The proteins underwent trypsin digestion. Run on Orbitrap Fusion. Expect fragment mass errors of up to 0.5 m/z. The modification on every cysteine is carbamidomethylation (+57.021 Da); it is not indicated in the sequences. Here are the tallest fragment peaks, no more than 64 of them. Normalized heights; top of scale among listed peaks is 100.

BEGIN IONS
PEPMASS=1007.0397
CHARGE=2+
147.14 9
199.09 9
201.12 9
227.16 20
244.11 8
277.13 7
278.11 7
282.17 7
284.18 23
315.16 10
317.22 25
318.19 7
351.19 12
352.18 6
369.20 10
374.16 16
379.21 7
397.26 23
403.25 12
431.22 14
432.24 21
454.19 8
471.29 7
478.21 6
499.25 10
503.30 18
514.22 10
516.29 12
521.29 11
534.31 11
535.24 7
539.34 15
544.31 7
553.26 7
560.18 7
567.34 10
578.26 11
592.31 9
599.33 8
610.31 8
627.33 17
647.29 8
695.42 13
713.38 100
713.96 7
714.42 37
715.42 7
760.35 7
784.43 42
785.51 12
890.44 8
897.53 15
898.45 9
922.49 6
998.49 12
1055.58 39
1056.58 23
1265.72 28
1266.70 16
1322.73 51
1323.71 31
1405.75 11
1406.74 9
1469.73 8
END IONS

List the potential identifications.
IGPEFM(+15.99)GPLGTLAPLADGLK
Conf.: confident
Not ruled out: none

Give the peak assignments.
147.14 = y1 | 317.22 = y3 | 432.24 = y4 | 503.30 = y5 | 713.38 = y7 | 784.43 = y8 | 897.53 = y9 | 1055.58 = y11 | 1265.72 = y13 | 1322.73 = y14 | 1469.73 = y15 | 922.49 = y18^2+ | 397.26 = b4 | 544.31 = b5 | 599.33 = y6-NH3 | 695.42 = y7-H2O | 379.21 = b4-H2O | 369.20 = a4 | 516.29 = a5 | 785.51 = y8 M+1 | 898.45 = y9 M+1 | 1056.58 = y11 M+1 | 1266.70 = y13 M+1 | 1323.71 = y14 M+1

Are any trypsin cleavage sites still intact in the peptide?
No missed cleavages.

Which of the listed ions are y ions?
y1, y3, y4, y5, y7, y8, y9, y11, y13, y14, y15 and y18.